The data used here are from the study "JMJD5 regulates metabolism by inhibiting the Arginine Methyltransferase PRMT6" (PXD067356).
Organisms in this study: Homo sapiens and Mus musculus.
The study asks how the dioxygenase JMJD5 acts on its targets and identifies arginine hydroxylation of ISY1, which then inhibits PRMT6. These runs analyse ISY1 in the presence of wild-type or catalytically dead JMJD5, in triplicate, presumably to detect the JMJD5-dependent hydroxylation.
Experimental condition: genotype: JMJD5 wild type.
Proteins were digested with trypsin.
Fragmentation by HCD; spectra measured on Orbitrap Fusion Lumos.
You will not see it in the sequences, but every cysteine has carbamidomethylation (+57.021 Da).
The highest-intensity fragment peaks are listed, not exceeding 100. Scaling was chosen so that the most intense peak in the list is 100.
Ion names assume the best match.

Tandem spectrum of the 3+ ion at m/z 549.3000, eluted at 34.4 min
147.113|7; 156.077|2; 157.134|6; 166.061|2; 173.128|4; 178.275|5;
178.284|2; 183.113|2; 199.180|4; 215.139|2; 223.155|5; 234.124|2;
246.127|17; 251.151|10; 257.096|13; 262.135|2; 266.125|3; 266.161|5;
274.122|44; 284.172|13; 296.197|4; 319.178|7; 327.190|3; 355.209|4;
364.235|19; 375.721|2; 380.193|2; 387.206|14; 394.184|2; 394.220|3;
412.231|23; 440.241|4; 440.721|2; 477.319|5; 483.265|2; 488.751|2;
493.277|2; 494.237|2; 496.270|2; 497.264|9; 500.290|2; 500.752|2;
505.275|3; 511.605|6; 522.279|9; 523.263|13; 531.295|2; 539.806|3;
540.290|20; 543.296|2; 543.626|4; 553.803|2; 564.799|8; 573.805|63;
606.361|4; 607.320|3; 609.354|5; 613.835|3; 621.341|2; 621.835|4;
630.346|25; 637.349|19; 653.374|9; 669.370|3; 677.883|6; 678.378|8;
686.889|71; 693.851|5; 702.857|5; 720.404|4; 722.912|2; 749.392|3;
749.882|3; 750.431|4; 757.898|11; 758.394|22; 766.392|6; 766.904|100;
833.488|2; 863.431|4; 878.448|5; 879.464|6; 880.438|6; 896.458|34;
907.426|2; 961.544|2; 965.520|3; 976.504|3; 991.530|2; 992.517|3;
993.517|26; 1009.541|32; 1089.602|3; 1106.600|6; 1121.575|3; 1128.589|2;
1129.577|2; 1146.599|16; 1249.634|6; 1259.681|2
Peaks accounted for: 147.113 is y1 +K; 284.172 is y2 +H; 355.209 is y3 +A; 412.231 is y4 +G; 540.290 is y5 +Q; 653.374 is y6 +I; 327.190 is y6++; 896.458 is y8 +EN; 1009.541 is y9 +I; 505.275 is y9++; 1146.599 is y10 +H; 573.805 is y10++; 1259.681 is y11 +I; 630.346 is y11++; 686.889 is y12++ +L; 766.904 is y13++ +C; 511.605 is y13+++; 274.122 is b2 +LC; 387.206 is b3 +L; 500.290 is b4 +I; 637.349 is b5 +H; 319.178 is b5++; 750.431 is b6 +I; 375.721 is b6++; 440.241 is b7++ +E; 993.517 is b8 +N; 497.264 is b8++; 1106.600 is b9 +I; 553.803 is b9++; 266.161 is y2-H2O; 394.220 is y4-H2O; 523.263 is y5-NH3; 262.135 is y5-NH3++; 878.448 is y8-H2O; 991.530 is y9-H2O; 992.517 is y9-NH3; 496.270 is y9-H2O++; 1128.589 is y10-H2O; 1129.577 is y10-NH3; 564.799 is y10-H2O++; 621.341 is y11-H2O++; 621.835 is y11-NH3++; 677.883 is y12-H2O++; 678.378 is y12-NH3++; 757.898 is y13-H2O++; 758.394 is y13-NH3++; 488.751 is b8-NH3++; 246.127 is a2; 609.354 is a5; 965.520 is a8; 543.296 is prec-H2O+++; 543.626 is prec-NH3+++; 223.155 is internal IH-CO; 251.151 is internal IH; 266.125 is internal GAH; 364.235 is internal LIH; 380.193 is internal HIE; 394.184 is internal QGAH; 477.319 is internal LIHI; 493.277 is internal IHIE; 494.237 is internal HIEN
Best hit: LCLIHIENIQGAHK, high
Modified residues: only the fixed ones
Molecular formula: C72H120N22O20S
Calculated monoisotopic mass: 1644.8770 Da
Matched intensity: 84%
Bonds covered: 13 of 13
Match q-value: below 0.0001
Order taken from the database: none